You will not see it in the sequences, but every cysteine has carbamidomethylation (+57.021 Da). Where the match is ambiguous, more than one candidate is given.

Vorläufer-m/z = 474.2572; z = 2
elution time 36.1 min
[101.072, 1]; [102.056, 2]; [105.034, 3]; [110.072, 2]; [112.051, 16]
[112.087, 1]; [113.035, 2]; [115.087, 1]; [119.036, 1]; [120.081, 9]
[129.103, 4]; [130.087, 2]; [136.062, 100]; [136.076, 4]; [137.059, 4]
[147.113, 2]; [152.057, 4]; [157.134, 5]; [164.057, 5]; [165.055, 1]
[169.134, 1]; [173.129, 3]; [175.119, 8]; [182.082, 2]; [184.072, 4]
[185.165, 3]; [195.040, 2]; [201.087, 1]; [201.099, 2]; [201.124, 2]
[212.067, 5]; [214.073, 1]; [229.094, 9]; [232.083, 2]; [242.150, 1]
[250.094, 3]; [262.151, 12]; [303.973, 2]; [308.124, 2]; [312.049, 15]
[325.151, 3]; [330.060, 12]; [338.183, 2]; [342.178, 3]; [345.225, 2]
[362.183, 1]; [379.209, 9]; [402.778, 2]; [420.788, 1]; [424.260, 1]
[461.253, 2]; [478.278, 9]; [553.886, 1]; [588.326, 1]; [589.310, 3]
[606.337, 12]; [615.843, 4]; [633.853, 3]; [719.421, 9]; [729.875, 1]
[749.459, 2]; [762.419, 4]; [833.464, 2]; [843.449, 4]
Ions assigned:
- y1, 175.119
- y3, 379.209
- y4, 478.278
- y5, 606.337
- y6, 719.421
- y7, 833.464
- b2, 229.094
- b3, 342.178
- y3-17, 362.183
- y4-17, 461.253
- y5-17, 589.310
- b2-17, 212.067
- b3-17, 325.151
- a2, 201.099
- immonium Q, 101.072
- immonium R-17, 112.087
- immonium F, 120.081
Best candidate: NNLQVGFR
Certainty: firm
Calculated mass: 946.4985 Da
Error: +1.5 ppm
Bonds covered: 6 of 7
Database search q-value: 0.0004
Protein: Selenocysteine insertion sequence-binding protein 2-like (Secisbp2l, Q6A098)
Observed mass: 946.500 Da

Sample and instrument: The sample comes from Mus musculus. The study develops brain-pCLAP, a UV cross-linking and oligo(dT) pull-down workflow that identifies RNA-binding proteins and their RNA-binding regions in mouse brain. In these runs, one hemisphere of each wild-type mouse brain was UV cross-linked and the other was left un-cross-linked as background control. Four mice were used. Experimental condition: material: brain hemisphere dissociated cells; genotype: wild type (R6/2 littermate); treatment: UV cross-linked (254 nm); extract: oligo(dT) pull-down of RNA-bound peptides; method: Q Exactive HF, C18 nanoLC, DDA. The sample was digested using trypsin. The method of fragmentation was HCD.